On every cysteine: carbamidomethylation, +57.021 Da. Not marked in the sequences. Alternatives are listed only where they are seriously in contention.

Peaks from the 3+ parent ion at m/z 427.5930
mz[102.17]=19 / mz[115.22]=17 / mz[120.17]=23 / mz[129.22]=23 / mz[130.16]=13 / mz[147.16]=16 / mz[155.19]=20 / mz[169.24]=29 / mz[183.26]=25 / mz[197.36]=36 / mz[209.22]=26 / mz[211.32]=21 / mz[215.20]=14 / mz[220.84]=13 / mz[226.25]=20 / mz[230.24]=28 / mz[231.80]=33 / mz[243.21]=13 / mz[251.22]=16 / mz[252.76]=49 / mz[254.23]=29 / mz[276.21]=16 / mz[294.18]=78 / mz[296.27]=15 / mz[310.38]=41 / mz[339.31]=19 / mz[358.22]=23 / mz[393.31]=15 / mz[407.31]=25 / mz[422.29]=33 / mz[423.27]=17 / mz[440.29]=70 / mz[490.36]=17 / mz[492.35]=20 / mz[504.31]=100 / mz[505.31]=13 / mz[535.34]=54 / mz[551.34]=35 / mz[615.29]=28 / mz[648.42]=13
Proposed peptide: (+26)-AKPVLLEPIM(ox)K
Est. probability: 0.85
Other possibilities: none of these, probability 0.15
Theoretical neutral mass: 1279.7574 Da; Mass error: -0.2 ppm; Backbone bonds with an ion: 8 of 10; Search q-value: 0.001; Order not fixed by the main ion series: A1-K2, P3-V4
Fragment assignments: 147.16 y1, 226.25 b2, 252.76 y4^2, 276.21 y2-18, 294.18 y2, 407.31 y3, 422.29 b4, 504.31 y4, 505.31 y4 iso1, 535.34 b5, 648.42 b6

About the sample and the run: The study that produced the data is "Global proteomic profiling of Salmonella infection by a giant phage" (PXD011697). The sample analysed here came from Salmonella phage SPN3US. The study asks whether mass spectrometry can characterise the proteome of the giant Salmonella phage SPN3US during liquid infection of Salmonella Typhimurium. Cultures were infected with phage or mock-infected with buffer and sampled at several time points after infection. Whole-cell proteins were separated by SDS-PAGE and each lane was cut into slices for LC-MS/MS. Recorded for this sample: material: cells; medium: M9CA medium with glucose. Digest: trypsin. Analysis was carried out on Orbitrap Fusion Lumos. Fragments were measured at unit resolution, so match them within 0.5 m/z.